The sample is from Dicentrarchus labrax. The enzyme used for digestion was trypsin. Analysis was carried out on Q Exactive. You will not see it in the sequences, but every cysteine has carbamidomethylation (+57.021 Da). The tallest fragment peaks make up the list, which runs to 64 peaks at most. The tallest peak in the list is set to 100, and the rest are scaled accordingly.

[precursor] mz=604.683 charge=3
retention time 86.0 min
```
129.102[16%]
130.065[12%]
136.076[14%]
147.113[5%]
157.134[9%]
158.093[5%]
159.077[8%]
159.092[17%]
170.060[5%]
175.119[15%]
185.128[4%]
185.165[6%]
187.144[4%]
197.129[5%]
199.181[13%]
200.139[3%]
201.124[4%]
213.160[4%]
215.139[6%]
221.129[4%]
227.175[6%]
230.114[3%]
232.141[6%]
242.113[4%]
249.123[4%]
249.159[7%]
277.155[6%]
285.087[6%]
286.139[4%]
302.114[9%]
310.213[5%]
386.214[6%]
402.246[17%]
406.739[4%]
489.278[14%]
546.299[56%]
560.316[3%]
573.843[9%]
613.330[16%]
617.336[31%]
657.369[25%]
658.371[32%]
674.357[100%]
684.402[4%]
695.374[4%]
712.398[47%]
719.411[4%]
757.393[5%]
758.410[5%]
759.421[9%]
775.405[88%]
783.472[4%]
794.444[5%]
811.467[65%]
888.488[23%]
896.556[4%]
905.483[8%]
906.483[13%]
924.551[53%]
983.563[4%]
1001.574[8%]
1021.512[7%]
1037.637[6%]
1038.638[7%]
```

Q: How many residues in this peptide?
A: The peptide has 19 residues.

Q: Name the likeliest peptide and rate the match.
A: KNIAGEVVLITGAGSGIGR
Certainty: secure, 99%

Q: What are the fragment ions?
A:
int IA-CO: 157.134
y(1)-NH3: 158.093
int TG: 159.077
y(1): 175.119
int IA: 185.128
int VL-CO: 185.165
int IT-CO: 187.144
int IT-H2O: 197.129
int LI-CO: 199.181
int VL: 213.160
int IT: 215.139
int LI: 227.175
int TGA: 230.114
y(2): 232.141
int GEV: 286.139
y(4): 402.246
y(5): 489.278
y(6): 546.299
b(6): 613.330
y(7): 617.336
y(8): 674.357
a(7): 684.402
b(7)-NH3: 695.374
b(7): 712.398
y(9)-H2O: 757.393
y(9): 775.405
a(8): 783.472
b(8)-NH3: 794.444
b(8): 811.467
y(10): 888.488
a(9): 896.556
b(9): 924.551
y(11)-H2O: 983.563
y(11): 1001.574
b(10): 1037.637
b(10) isotope: 1038.638

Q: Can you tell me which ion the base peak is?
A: m/z 674.357 is assigned as y(8), that is, the last 8 residues (GAGSGIGR), charge 1+.